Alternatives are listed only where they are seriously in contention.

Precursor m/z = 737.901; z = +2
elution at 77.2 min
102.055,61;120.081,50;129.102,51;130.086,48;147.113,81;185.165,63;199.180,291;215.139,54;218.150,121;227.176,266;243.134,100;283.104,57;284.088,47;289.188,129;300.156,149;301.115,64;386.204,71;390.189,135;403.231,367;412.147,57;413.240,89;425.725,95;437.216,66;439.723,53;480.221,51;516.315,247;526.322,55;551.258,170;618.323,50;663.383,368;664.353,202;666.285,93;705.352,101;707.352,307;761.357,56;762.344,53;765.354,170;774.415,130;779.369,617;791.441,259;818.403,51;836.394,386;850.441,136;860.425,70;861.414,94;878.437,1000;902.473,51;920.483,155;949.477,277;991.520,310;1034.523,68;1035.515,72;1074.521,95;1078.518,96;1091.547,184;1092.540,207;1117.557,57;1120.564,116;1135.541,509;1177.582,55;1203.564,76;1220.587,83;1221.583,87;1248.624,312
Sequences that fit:
1) ILLGEIEGTC[Carbamidomethyl]ITR (prob. 99%)
PTMs: carbamidomethylation on C10 | Protein: DNA-directed RNA polymerase subunit alpha (rpoA, P13911) | Residues: 52-64 | Species: Pisum sativum | Measured neutral mass: 1473.787 Da | Order not fixed by the main ion series: G8-R13
Annotation: 707.352 is y6; 836.394 is y7; 949.477 is y8; 1078.518 is y9; 1135.541 is y10; 1248.624 is y11; 227.176 is b2; 526.322 is b5; 199.180 is a2; 413.240 is int(LLGE); 102.055 is Imm-E
Probably mixed in: LGEHNIDVLEGNEQFINAAK (3+), giving 147.113 is y1; 218.150 is y2; 289.188 is y3; 300.156 is b3; 403.231 is y4; 437.216 is b4; 516.315 is y5; 551.258 is b5; 663.383 is y6; 779.369 is b7; 791.441 is y7; 878.437 is b8; 920.483 is y8; 991.520 is b9; 1034.523 is y9; 1091.547 is y10; 1120.564 is b10; 1177.582 is b11; 1220.587 is y11

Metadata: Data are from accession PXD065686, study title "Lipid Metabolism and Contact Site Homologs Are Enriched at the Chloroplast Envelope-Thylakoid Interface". Organism(s): Lathyrus oleraceus. Recorded for this sample: material: chloroplast membrane fraction; extract: sucrose gradient membrane fraction, in-gel tryptic digest. Peptides were produced with trypsin as the protease. For these measurements the instrument was Orbitrap Eclipse.